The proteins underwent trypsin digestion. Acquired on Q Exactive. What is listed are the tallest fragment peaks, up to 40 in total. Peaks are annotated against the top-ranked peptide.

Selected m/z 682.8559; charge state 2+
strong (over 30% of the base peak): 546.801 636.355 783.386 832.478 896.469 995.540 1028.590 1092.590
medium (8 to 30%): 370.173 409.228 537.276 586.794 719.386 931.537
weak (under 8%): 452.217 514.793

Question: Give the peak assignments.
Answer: b(4) = 370.173; b(5)-NH3 = 452.217; y(4) = 537.276; y(9) 2+ = 546.801; y(5) = 636.355; y(6)-CH4SO = 719.386; y(6) = 783.386; y(7) = 896.469; y(8)-CH4SO = 931.537; y(8) = 995.540; y(9)-CH4SO = 1028.590; y(9) = 1092.590

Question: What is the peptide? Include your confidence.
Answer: ASNPVIM(ox)VQAYR
Confidence: 0.99